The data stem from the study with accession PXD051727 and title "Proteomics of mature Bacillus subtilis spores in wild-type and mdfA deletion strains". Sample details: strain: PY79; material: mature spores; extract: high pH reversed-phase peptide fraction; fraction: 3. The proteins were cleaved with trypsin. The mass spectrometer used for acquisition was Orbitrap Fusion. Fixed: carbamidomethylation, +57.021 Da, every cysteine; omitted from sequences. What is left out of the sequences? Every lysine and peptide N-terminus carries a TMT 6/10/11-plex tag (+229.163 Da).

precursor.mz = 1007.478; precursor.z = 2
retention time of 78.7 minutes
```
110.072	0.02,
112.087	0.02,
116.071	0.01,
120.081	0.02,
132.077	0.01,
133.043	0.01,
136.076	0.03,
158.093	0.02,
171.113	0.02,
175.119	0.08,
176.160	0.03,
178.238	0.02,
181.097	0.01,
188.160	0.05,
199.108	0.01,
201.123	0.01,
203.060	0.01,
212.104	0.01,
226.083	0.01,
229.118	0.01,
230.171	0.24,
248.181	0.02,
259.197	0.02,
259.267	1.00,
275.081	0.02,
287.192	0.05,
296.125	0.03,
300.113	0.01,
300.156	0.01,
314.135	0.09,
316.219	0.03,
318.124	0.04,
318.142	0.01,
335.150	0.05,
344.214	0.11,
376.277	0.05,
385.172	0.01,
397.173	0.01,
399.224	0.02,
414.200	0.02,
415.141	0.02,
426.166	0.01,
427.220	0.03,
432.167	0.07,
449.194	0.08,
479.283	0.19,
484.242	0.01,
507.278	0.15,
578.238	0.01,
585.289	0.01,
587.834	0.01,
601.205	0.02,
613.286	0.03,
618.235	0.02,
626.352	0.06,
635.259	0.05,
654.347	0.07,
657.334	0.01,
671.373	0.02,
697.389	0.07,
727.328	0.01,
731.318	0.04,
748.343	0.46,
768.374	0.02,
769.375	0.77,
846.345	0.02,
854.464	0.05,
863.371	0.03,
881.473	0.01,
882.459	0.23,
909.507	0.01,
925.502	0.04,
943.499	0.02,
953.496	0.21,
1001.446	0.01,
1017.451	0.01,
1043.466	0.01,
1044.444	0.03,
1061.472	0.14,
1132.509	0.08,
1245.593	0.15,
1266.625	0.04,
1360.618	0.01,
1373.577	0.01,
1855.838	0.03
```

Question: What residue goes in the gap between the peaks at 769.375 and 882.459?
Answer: Between the peaks lies a gap of 113.084, matching leucine or isoleucine (L/I), for which the residue mass is 113.084.

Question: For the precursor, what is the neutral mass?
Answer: 2012.941 Da, found by subtracting 1.00728 from the m/z and multiplying the difference by 2.

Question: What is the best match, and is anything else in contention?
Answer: GGYFDLAPTDLGENCR
Estimated confidence: high

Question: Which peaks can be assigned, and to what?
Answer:
y1	175.12
y2	335.15
y3	449.19
y4	578.24
y5	635.26
y6	748.34
y7	863.37
y9	1061.47
y10	1132.51
y11	1245.59
y12	1360.62
b1	287.19
b2	344.21
b3	507.28
b4	654.35
b5	769.38
b6	882.46
b7	953.50
b10	1266.63
y1-NH3	158.09
y2-NH3	318.12
y3-NH3	432.17
y5-NH3	618.24
y6-NH3	731.32
y7-NH3	846.35
y9-H2O	1043.47
y9-NH3	1044.44
a1	259.20
a2	316.22
a3	479.28
a4	626.35
a6	854.46
a7	925.50
int LG	171.11
int PT-H2O	181.10
int PT	199.11
int DL-CO	201.12
int DL	229.12
int NC	275.08
int PTD-H2O	296.13
int DLA	300.16
int PTD	314.14
int APTD	385.17
int LGEN	414.20
int YFD	426.17
int PTDL	427.22
int PTDLG	484.24
int PTDLGE	613.29
imm. R-NH3	112.09
imm. F	120.08
imm. C(cam)	133.04
imm. Y	136.08
whole tag	230.17

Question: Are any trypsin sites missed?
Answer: None were missed.

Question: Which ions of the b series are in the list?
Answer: b1, b2, b3, b4, b5, b6, b7 and b10.